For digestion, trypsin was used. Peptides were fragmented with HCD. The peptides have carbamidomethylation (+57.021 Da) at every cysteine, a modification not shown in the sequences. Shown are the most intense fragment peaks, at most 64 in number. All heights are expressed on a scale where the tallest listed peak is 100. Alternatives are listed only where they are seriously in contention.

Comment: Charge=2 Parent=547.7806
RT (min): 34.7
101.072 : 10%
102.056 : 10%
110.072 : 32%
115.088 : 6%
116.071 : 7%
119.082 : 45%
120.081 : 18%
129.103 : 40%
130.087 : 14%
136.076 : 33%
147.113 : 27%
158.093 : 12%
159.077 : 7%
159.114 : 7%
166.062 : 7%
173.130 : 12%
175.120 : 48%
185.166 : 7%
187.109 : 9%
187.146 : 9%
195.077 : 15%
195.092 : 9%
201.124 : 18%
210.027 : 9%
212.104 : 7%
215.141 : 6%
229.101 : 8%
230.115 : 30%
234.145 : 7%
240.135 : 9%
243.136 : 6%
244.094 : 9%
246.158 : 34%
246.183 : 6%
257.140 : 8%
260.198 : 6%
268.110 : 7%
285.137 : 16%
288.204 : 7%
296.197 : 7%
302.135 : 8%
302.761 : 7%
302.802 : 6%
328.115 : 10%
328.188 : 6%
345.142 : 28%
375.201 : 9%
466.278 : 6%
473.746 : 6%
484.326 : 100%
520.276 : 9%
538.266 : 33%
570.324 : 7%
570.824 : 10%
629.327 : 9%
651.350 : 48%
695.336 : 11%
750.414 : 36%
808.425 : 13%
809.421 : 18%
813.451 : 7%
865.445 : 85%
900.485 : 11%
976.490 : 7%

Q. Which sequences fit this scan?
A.
1) TQDVLYEAR: 0.99

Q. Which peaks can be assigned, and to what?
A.
101.072  imm Q
102.056  imm E
136.076  imm Y
158.093  y1-NH3
175.120  y1
212.104  b2-H2O
230.115  b2
246.158  y2
328.115  b3-NH3
328.188  internal DVL
345.142  b3
375.201  y3
538.266  y4
651.350  y5
750.414  y6
865.445  y7

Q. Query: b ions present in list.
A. b2 and b3.

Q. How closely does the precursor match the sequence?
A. Since the calculated m/z is 547.7775, the error works out to +5.7 ppm.

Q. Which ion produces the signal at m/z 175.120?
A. The ion observed at m/z 175.120 is y1. It represents the last residue (R), charge 1+.